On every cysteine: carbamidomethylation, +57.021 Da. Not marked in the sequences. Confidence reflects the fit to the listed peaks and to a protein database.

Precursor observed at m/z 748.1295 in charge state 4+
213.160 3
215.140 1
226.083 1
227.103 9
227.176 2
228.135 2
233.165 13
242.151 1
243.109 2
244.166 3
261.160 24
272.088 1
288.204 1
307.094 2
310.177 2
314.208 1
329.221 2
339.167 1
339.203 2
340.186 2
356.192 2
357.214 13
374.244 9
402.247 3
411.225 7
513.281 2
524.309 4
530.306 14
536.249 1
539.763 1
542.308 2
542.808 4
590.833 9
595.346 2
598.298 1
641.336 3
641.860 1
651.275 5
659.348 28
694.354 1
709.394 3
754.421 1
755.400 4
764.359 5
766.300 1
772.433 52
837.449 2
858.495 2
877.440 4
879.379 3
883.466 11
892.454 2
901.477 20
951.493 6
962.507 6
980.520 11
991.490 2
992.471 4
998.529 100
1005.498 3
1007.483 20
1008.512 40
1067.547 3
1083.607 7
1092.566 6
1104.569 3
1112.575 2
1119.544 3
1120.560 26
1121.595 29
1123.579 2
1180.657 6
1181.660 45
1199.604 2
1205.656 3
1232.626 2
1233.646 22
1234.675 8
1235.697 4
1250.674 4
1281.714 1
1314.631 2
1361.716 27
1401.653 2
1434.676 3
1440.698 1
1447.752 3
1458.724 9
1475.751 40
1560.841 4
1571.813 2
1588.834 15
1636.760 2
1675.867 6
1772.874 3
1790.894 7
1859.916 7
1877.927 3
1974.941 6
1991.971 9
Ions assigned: 288.204 = y2 +IR, 402.247 = y3 +N, 530.306 = y4 +Q, 659.348 = y5 +E, 772.433 = y6 +L, 901.477 = y7 +E, 998.529 = y8 +P, 1112.575 = y9 +N, 1199.604 = y10 +S, 1314.631 = y11 +D, 1401.653 = y12 +S, 357.214 = b3 +KID, 755.400 = b7, 892.454 = b8 +H, 1007.483 = b9 +D, 1120.560 = b10 +I, 1233.646 = b11 +L, 1361.716 = b12 +Q, 1475.751 = b13 +N, 1588.834 = b14 +L, 1675.867 = b15 +S, 1790.894 = b16 +D, 1877.927 = b17 +S, 1991.971 = b18 +N, 513.281 = y4-NH3, 641.336 = y5-H2O, 754.421 = y6-H2O, 883.466 = y7-H2O, 980.520 = y8-H2O, 339.203 = b3-H2O, 340.186 = b3-NH3, 1458.724 = b13-NH3, 1571.813 = b14-NH3, 1772.874 = b16-H2O, 1859.916 = b17-H2O, 1974.941 = b18-NH3, 329.221 = a3, 1092.566 = a10, 1205.656 = a11, 1447.752 = a13, 1560.841 = a14, 227.103 = int. PE, 227.176 = int. IL, 228.135 = int. NL, 242.151 = int. LQ, 243.109 = int. QN, 356.192 = int. LQN, 536.249 = int. PATEH, 651.275 = int. PATEHD
Rank 1: KIDPATEHDILQNLSDSNPELEQNIR - 0.99
Elemental formula: C126H205N37O47
Mass error: +3.4 ppm
Backbone bonds with an ion: 19 of 25
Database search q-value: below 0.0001
From protein: Flagellar motor switch protein FliG (FUT82_13045, A0A0B7GRG0)
Precursor neutral mass: 2988.489 Da
Looks chimeric with: FLIIGNQNAITYK [z=2] - 261.160 = b2, 310.177 = y2, 374.244 = b3, 411.225 = y3, 524.309 = y4, 595.346 = y5, 709.394 = y6, 837.449 = y7, 951.493 = y8, 1008.512 = y9, 1121.595 = y10, 1234.675 = y11

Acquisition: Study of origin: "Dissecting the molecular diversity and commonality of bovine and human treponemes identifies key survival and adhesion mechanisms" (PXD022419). Sample details: organism: Treponema phagedenis; material: cell pellet. The digestion used trypsin. Instrument | Q Exactive.